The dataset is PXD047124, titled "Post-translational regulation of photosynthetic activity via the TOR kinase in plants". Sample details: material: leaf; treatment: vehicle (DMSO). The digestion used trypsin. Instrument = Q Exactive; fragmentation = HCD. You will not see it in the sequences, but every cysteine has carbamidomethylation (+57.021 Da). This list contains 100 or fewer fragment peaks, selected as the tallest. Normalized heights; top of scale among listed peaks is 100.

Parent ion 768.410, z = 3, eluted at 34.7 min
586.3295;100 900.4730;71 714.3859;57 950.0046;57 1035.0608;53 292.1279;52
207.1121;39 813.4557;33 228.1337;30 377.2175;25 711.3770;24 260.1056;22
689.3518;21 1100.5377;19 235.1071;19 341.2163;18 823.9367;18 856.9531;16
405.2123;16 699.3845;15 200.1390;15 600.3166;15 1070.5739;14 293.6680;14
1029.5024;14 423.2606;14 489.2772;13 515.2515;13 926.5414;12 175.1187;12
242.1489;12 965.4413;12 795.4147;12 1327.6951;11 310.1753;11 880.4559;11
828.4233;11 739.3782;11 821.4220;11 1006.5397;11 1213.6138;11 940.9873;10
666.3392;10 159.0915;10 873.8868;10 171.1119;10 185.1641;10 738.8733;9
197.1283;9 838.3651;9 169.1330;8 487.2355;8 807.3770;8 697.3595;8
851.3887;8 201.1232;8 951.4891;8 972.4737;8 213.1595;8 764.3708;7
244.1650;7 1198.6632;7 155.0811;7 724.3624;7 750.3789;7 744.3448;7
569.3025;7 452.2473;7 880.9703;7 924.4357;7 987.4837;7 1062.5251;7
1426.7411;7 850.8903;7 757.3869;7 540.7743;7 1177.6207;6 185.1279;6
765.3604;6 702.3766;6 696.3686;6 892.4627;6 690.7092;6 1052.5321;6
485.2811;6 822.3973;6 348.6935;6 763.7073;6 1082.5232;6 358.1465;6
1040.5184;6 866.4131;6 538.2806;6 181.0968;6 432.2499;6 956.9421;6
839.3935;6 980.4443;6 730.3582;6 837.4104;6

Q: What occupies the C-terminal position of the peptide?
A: Lysine, K.

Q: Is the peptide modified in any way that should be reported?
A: No, none to report.

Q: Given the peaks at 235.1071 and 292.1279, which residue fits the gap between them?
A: The difference is 57.0208, which corresponds to glycine (G), residue mass 57.0215.

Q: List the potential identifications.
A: YAGLVSAQAHRQELIQDLYK (prob. 99%)

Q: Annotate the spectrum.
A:
310.1753  y2
423.2606  y3
538.2806  y4
666.3392  y5
856.9531  y14^2
900.4730  y15^2
950.0046  y16^2
1006.5397  y17^2
1035.0608  y18^2
1070.5739  y19^2
235.1071  b2
292.1279  b3
405.2123  b4
940.9873  b17^2
697.3595  b13-18^2
207.1121  a2
377.2175  a4
242.1489  int AGL
341.2163  int AGLV

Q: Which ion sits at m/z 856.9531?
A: m/z 856.9531 corresponds to y14^2, i.e. the last 14 residues (AQAHRQELIQDLYK), charge 2+.

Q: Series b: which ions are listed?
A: b2, b3, b4 and b17.

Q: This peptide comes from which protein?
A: LOW QUALITY PROTEIN: protein argonaute 1-like (LOC104212036, A0A1U7UZD7, Nicotiana sylvestris), residues 800 to 819 (not unique: other genes encoding it, 8).